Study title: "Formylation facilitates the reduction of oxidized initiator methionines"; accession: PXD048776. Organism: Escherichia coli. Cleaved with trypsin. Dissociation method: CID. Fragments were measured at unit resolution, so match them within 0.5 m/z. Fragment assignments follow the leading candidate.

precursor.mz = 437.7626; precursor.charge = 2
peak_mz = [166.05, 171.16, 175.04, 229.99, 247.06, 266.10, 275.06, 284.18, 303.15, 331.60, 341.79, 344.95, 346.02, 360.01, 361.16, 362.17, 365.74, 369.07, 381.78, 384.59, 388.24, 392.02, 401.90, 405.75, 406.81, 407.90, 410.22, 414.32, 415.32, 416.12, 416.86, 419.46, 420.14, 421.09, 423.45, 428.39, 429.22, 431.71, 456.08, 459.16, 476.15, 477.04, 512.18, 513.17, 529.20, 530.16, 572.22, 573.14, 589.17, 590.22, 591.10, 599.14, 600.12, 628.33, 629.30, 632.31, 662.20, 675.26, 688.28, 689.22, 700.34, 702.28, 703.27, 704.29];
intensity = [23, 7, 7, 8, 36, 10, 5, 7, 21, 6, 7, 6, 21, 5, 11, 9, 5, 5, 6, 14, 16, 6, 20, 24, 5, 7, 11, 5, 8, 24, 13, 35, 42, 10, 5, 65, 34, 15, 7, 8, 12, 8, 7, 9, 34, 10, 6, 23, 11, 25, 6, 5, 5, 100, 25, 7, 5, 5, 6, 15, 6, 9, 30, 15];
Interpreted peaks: 175.04 (y1), 303.15 (y2), 416.12 (y3), 529.20 (y4), 628.33 (y5), 388.24 (y6++), 247.06 (b2), 346.02 (b3), 459.16 (b4), 572.22 (b5), 700.34 (b6), 512.18 (y4-NH3), 428.39 (precursor-H2O++), 530.16 (y4 13C), 629.30 (y5 13C)
Possible peptides: {"VM(ox)VLIQR": 0.99}
PTMs: oxidation on M2; Calculated mass: 873.5106 Da; Bonds covered: 6 of 6; Protein's organism: Escherichia coli; Measured neutral mass: 873.511 Da